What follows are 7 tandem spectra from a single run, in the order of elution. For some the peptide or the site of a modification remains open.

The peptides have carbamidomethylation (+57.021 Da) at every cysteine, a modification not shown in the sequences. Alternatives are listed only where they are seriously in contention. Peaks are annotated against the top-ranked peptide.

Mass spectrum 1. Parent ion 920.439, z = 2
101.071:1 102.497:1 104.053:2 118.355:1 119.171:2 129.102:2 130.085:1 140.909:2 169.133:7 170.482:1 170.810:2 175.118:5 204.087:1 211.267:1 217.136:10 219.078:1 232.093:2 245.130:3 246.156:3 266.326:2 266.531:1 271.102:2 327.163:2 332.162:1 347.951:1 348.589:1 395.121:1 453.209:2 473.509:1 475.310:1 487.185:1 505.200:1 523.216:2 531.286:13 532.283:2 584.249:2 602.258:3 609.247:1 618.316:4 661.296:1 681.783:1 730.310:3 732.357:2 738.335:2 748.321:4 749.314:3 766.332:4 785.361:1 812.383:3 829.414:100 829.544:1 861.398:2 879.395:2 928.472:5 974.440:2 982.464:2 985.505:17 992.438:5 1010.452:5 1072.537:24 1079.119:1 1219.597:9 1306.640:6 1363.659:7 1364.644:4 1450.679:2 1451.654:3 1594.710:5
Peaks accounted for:
| m/z | ion |
|---|---|
| 175.118 | y1 +R |
| 246.156 | y2 +A |
| 531.286 | y5 +PST |
| 618.316 | y6 +S |
| 732.357 | y7 +N |
| 829.414 | y8 +P |
| 928.472 | y9 +V |
| 985.505 | y10 +G |
| 1072.537 | y11 +S |
| 1219.597 | y12 +F |
| 1306.640 | y13 +S |
| 1363.659 | y14 +G |
| 1450.679 | y15 +S |
| 1594.710 | y17 +SG |
| 245.130 | b2 +LM |
| 332.162 | b3 +S |
| 1010.452 | b11 |
| 812.383 | y8-NH3 |
| 602.258 | b7-H2O |
| 749.314 | b8-H2O |
| 992.438 | b11-H2O |
| 217.136 | a2 |
| 982.464 | a11 |
| 219.078 | internal MS |
| 232.093 | internal SGS |
| 104.053 | imm(M) |
Interpretation: LMSGSGSFSGVPNSPSTAR with an M+1 precursor
Confidence: 99%

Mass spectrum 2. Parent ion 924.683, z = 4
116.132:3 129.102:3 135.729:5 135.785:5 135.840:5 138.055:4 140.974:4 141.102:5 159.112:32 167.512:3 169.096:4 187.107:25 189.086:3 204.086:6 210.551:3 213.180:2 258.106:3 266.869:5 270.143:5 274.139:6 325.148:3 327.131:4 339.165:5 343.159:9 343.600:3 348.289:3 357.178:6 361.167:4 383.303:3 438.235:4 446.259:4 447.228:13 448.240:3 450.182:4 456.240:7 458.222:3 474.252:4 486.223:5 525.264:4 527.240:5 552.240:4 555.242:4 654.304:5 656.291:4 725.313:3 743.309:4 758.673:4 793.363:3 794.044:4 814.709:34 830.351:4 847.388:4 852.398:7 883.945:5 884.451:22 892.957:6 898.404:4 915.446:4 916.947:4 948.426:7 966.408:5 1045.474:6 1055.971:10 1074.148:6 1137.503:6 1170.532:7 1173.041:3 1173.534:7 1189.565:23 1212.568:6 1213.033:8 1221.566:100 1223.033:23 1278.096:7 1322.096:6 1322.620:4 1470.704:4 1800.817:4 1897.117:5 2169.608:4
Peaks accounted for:
| m/z | ion |
|---|---|
| 447.228 | y4 |
| 966.408 | y8 |
| 847.388 | y14^2 |
| 948.426 | y16^2 +TT |
| 1055.971 | y18^2 +SQ |
| 1137.503 | y19^2 +Y |
| 758.673 | y19^3 |
| 1173.041 | y20^2 +A |
| 1221.566 | y21^2 +P |
| 814.709 | y21^3 |
| 1278.096 | y22^2 +I |
| 852.398 | y22^3 |
| 1074.148 | y29^3 |
| 187.107 | b2 +SV |
| 274.139 | b3 +S |
| 361.167 | b4 +S |
| 474.252 | b5 +L |
| 1212.568 | y21-H2O^2 |
| 1213.033 | y21-NH3^2 |
| 169.096 | b2-H2O |
| 343.159 | b4-H2O |
| 456.240 | b5-H2O |
| 159.112 | a2 |
| 446.259 | a5 |
| 189.086 | internal ST |
| 1173.534 | y20^2 isotope |
Interpretation: SVSSLSESSSTSIPAYSQTTQNIKEDKEM[Oxidation]DQGSR with an M+2 precursor
Confidence: 90%

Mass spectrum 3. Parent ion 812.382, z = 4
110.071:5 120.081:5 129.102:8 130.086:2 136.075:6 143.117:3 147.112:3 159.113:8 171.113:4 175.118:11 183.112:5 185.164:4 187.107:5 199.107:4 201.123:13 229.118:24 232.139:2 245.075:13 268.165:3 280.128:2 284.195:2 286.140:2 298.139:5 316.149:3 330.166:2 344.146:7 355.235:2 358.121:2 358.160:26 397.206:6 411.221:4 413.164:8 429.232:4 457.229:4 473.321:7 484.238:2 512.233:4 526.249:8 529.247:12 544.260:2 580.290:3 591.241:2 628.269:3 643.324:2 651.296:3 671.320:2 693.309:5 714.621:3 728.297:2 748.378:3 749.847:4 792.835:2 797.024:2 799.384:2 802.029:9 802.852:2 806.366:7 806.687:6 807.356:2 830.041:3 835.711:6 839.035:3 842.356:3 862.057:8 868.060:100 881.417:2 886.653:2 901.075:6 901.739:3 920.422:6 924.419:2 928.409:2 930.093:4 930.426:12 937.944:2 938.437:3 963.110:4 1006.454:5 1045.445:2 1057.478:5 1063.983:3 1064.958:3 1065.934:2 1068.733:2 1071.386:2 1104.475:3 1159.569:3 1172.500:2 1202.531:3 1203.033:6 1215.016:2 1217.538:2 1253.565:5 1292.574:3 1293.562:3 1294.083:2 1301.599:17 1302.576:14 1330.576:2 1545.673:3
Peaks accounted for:
| m/z | ion |
|---|---|
| 175.118 | y1 +R |
| 473.321 | y4 +GLK |
| 748.378 | y6 +CD |
| 920.422 | y8 +GD |
| 1057.478 | y9 +H |
| 529.247 | y9^2 |
| 1172.500 | y10 +D |
| 693.309 | y13^2 +GGV |
| 749.847 | y14^2 +L |
| 799.384 | y15^2 +V |
| 937.944 | y17^2 +NY |
| 1006.454 | y18^2 +H |
| 671.320 | y18^3 |
| 1063.983 | y19^2 +D |
| 1202.531 | y22^2 +GGY |
| 802.029 | y22^3 |
| 835.711 | y23^3 +T |
| 1301.599 | y24^2 +P |
| 868.060 | y24^3 |
| 901.075 | y25^3 +V |
| 930.093 | y26^3 +S |
| 963.110 | y27^3 +V |
| 229.118 | b2 +ID |
| 358.160 | b3 +E |
| 457.229 | b4 +V |
| 544.260 | b5 +S |
| 643.324 | b6 +V |
| 930.426 | b17^2 |
| 1253.565 | y11-H2O |
| 1292.574 | y24-H2O^2 |
| 526.249 | b5-H2O |
| 201.123 | a2 |
| 330.166 | a3 |
| 429.232 | a4 |
| 143.117 | internal LG-CO |
| 159.113 | internal VS-CO |
| 171.113 | internal LG |
| 187.107 | internal VS |
| 199.107 | internal PT |
| 245.075 | internal DE |
| 286.140 | internal DGL |
| 298.139 | internal EVS-H2O |
| 316.149 | internal EVS |
| 344.146 | internal DEV |
| 591.241 | internal PTGGYD |
| 110.071 | imm(H) |
| 136.075 | imm(Y) |
| 1203.033 | y22^2 isotope |
Interpretation: IDEVSVPTGGYDHNYVLGGVDHGDCDGLKR with an M+2 precursor
Confidence: 99%

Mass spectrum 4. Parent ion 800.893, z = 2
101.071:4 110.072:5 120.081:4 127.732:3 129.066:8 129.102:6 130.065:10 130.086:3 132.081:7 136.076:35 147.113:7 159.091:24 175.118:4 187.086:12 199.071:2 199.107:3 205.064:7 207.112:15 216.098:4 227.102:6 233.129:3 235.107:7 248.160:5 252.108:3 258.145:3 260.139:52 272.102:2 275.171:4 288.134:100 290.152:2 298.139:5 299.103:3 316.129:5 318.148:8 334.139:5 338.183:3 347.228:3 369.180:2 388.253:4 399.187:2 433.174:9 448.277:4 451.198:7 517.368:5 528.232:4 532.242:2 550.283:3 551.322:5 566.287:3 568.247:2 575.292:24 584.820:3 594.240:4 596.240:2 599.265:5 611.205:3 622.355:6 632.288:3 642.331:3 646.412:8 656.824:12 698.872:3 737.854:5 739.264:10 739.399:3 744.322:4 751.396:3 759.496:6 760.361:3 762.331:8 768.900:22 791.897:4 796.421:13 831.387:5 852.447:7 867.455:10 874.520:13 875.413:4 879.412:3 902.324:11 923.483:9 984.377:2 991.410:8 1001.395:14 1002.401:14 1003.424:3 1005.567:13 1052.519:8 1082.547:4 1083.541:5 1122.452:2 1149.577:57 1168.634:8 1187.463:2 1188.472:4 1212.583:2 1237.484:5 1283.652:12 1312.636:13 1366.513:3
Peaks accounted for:
| m/z | ion |
|---|---|
| 147.113 | y1 +K |
| 275.171 | y2 +Q |
| 388.253 | y3 +I |
| 551.322 | y4 +Y |
| 622.355 | y5 +A |
| 751.396 | y6 +E |
| 852.447 | y7 +T |
| 923.483 | y8 +A |
| 1052.519 | y9 +E |
| 1149.577 | y10 +P |
| 575.292 | y10^2 |
| 1312.636 | y11 +Y |
| 656.824 | y11^2 |
| 288.134 | b2 +TW |
| 451.198 | b3 +Y |
| 129.102 | y1-H2O |
| 130.086 | y1-NH3 |
| 258.145 | y2-NH3 |
| 566.287 | y10-H2O^2 |
| 260.139 | a2 |
| 199.107 | internal PE-CO |
| 207.112 | internal AY-CO |
| 227.102 | internal PE |
| 235.107 | internal AY |
| 298.139 | internal PEA |
| 399.187 | internal PEAT |
| 528.232 | internal PEATE |
| 599.265 | internal PEATEA |
| 101.071 | imm(Q) |
| 136.076 | imm(Y) |
| 159.091 | imm(W) |
Interpretation: TWYPEATEAYIQK with an M+1 precursor
Confidence: 99%

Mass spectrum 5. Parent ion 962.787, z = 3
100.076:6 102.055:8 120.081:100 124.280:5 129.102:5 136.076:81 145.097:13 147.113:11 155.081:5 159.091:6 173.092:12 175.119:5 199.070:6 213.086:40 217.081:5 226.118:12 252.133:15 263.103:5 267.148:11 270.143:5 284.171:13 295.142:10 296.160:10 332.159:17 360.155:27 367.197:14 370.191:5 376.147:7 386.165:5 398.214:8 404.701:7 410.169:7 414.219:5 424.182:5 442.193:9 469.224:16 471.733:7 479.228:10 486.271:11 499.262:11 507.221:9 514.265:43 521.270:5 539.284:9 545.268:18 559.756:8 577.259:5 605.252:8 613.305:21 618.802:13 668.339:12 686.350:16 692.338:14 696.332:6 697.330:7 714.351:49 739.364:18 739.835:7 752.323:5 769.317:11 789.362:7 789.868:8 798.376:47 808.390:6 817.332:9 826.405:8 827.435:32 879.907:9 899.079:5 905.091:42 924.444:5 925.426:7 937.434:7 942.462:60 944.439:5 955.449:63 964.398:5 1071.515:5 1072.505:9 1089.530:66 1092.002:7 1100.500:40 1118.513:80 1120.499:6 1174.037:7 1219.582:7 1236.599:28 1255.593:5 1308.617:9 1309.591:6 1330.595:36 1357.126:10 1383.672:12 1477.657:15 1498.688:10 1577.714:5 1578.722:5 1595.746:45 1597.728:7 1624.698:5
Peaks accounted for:
| m/z | ion |
|---|---|
| 147.113 | y1 +K |
| 284.171 | y2 +H |
| 398.214 | y3 +N |
| 499.262 | y4 +T |
| 613.305 | y5 +N |
| 714.351 | y6 +T |
| 827.435 | y7 +I |
| 414.219 | y7^2 |
| 942.462 | y8 +D |
| 471.733 | y8^2 |
| 1089.530 | y9 +F |
| 545.268 | y9^2 |
| 1236.599 | y10 +F |
| 618.802 | y10^2 |
| 1383.672 | y11 +F |
| 692.338 | y11^2 |
| 1498.688 | y12 +D |
| 1595.746 | y13 +P |
| 798.376 | y13^2 |
| 879.907 | y14^2 +Y |
| 1100.500 | y18^2 |
| 1174.037 | y19^2 +F |
| 1357.126 | y23^2 |
| 905.091 | y23^3 |
| 173.092 | b2 +AT |
| 270.143 | b3 +P |
| 367.197 | b4 +P |
| 539.284 | b6 +TA |
| 686.350 | b7 +F |
| 129.102 | y1-H2O |
| 267.148 | y2-NH3 |
| 697.330 | y6-NH3 |
| 924.444 | y8-H2O |
| 1071.515 | y9-H2O |
| 1072.505 | y9-NH3 |
| 1219.582 | y10-NH3 |
| 1578.722 | y13-NH3 |
| 789.868 | y13-NH3^2 |
| 155.081 | b2-H2O |
| 252.133 | b3-H2O |
| 521.270 | b6-H2O |
| 668.339 | b7-H2O |
| 145.097 | a2 |
| 199.070 | internal SE-H2O |
| 213.086 | internal PD |
| 217.081 | internal SE |
| 226.118 | internal PQ |
| 263.103 | internal DF |
| 295.142 | internal FF |
| 296.160 | internal TPP |
| 360.155 | internal PDF |
| 376.147 | internal YPD |
| 410.169 | internal DFF |
| 442.193 | internal PQSE |
| 507.221 | internal PDFF |
| 514.265 | internal PPTAF |
| 605.252 | internal PQSEY |
| 769.317 | internal PDFFFD |
| 102.055 | imm(E) |
| 120.081 | imm(F) |
| 136.076 | imm(Y) |
Interpretation: ATPPTAFPQSEYPDFFFDITNTNHK with an M+1 precursor
Confidence: 99%

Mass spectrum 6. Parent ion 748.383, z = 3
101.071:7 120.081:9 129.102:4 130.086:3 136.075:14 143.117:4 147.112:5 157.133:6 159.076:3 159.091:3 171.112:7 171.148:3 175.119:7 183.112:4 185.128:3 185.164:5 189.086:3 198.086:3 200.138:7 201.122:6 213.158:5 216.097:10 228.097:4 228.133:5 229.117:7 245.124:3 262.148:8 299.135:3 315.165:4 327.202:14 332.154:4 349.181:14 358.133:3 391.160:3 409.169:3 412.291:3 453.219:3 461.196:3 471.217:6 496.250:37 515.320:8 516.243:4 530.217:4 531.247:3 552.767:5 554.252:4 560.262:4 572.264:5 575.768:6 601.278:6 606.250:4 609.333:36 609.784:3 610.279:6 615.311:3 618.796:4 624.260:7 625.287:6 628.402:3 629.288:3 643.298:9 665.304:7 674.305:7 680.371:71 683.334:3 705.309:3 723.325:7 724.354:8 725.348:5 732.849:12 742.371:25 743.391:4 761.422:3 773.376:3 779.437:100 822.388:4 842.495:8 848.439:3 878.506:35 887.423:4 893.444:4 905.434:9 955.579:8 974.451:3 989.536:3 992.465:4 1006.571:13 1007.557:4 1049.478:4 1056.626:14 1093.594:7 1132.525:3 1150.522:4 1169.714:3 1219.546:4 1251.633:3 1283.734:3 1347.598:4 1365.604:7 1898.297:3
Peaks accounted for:
| m/z | ion |
|---|---|
| 175.119 | y1 +R |
| 262.148 | y2 +S |
| 349.181 | y3 +S |
| 496.250 | y4 +F |
| 609.333 | y5 +L |
| 680.371 | y6 +A |
| 779.437 | y7 +V |
| 878.506 | y8 +V |
| 1006.571 | y9 +Q |
| 1093.594 | y10 +S |
| 171.112 | b2 +IG |
| 471.217 | b5 +N[Deamidated]GQ |
| 572.264 | b6 +T |
| 643.298 | b7 +A |
| 742.371 | b8 +V |
| 905.434 | b9 +Y |
| 992.465 | b10 +S |
| 1049.478 | b11 +G |
| 1150.522 | b12 +T |
| 245.124 | y2-NH3 |
| 332.154 | y3-NH3 |
| 761.422 | y7-H2O |
| 989.536 | y9-NH3 |
| 554.252 | b6-H2O |
| 625.287 | b7-H2O |
| 724.354 | b8-H2O |
| 725.348 | b8-NH3 |
| 887.423 | b9-H2O |
| 974.451 | b10-H2O |
| 1132.525 | b12-H2O |
| 1219.546 | b13-H2O |
| 1347.598 | b14-H2O |
| 143.117 | a2 |
| 615.311 | a7 |
| 157.133 | internal AL-CO |
| 159.076 | internal GT |
| 185.128 | internal AL |
| 189.086 | internal TS |
| 198.086 | internal SQ-H2O |
| 200.138 | internal QV-CO |
| 216.097 | internal SQ |
| 228.133 | internal QV |
| 315.165 | internal SQV |
| 327.202 | internal QVV |
| 358.133 | internal GN[Deamidated]GQ |
| 409.169 | internal YSGT |
| 101.071 | imm(Q) |
| 120.081 | imm(F) |
| 136.075 | imm(Y) |
Interpretation: IGN[Deamidated]GQTAVYSGTSQVVALFSSR
Confidence: 90%
Other contenders: IGNGQ[Deamidated]TAVYSGTSQVVALFSSR (prob. 5%)
The doubt is over which residue is modified.

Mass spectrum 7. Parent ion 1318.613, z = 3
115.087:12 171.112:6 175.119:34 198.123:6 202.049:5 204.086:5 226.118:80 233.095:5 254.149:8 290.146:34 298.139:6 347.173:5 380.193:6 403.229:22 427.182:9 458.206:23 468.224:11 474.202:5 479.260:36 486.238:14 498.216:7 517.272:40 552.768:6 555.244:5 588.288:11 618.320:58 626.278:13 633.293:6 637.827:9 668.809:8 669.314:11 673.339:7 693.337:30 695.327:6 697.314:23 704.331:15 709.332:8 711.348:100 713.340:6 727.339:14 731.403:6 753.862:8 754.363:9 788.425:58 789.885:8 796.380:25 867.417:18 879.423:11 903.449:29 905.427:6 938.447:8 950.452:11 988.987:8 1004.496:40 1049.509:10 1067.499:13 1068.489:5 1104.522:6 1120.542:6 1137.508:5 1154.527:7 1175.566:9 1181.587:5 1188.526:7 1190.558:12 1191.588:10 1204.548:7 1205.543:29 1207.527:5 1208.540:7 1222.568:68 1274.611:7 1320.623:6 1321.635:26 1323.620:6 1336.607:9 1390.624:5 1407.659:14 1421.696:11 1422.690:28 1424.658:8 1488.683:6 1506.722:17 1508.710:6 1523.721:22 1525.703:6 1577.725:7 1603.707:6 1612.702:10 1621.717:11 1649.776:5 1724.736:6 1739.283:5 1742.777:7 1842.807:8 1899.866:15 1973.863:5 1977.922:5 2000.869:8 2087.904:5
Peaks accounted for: no assignments
Interpretation: unidentified

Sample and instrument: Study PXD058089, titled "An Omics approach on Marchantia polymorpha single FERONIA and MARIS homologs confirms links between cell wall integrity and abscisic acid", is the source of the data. The specimen is from Marchantia polymorpha. enzyme=trypsin. These are HCD spectra acquired on Q Exactive Plus.